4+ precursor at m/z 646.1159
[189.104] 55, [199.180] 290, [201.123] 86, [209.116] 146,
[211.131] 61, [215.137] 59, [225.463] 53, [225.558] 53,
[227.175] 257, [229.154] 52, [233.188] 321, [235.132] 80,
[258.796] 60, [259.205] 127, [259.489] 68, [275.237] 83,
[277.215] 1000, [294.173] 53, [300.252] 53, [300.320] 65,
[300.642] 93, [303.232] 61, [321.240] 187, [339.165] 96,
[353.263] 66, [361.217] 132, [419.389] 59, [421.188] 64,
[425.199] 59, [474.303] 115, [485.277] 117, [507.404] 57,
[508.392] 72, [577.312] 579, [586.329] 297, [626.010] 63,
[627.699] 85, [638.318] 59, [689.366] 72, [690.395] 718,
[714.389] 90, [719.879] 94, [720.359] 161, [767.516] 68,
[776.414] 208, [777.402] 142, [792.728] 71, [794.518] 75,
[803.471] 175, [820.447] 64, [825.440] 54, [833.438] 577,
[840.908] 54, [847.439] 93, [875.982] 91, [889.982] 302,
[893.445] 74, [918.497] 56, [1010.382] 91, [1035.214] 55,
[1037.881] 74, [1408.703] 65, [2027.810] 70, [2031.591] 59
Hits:
  LLVDSKDDERVPALNLLICLVSR | 0.90
PTMs: none; Elemental formula: C113H197N31O35S; Calculated monoisotopic mass: 2580.4309 Da; Matched intensity: 40%; Backbone bonds with an ion: 10 of 22; From protein: Gem-associated protein 2 (GEMIN2, O14893); Position in protein: 246-268; Taxon: Homo sapiens; Observed mass: 2580.434 Da
Fragment annotation: y6 at 690.395; y5 at 577.312; b15^2+ at 833.438; b16^2+ at 889.982; a2 at 199.180; b2 at 227.175; b14^2+ at 776.414; y7 at 803.471; y3 at 361.217; y4 at 474.303; b13^2+ at 719.879; y19^3+ at 714.389

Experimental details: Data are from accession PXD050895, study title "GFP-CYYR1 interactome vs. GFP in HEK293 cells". Species sampled: Homo sapiens. Recorded for this sample: strain: HEK293; material: cell lysate; extract: GFP-Trap affinity pull-down. The proteins were cleaved with trypsin. Instrument: Q Exactive HF-X; fragmentation: HCD.